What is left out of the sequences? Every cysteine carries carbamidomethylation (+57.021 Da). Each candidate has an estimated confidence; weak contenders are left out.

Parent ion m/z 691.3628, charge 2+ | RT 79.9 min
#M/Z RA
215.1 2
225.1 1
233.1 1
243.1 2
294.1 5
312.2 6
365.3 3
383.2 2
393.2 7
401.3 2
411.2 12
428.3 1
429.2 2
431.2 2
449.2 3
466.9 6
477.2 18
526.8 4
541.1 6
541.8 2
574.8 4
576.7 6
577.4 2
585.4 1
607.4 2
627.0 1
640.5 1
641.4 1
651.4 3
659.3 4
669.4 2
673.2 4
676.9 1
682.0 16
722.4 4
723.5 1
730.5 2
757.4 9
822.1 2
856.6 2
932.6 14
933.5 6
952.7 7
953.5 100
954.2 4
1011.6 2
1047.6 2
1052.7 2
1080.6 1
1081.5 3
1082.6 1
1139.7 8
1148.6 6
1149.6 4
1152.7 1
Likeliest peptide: EISVPVGDETLGR[+10.0083]
ID confidence: confident
Modifications: a heavy SILAC label on R13; Molecular formula: C52[13C]6H98N12[15N]4O22; Precursor mass error: -1.0 ppm; Share of listed intensity explained: 51%; Bonds covered: 4 of 12; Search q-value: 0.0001; Species: Staphylococcus aureus; Order not shown by the fragments: E1-I2, P5-V6, G7-R13
What each peak is: y7 at 757.4, y9 at 953.5, y9^2 at 477.2, y10^2 at 526.8, y11 at 1139.7, b4 at 429.2, b3-18 at 312.2, b4-18 at 411.2, b6-18 at 607.4

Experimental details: In terms of species, the sample is from Staphylococcus aureus subsp. aureus str. Newman. Protein cleavage by trypsin. Which fragmentation method? CID. Fragment masses are of low resolution, good to about 0.5 m/z.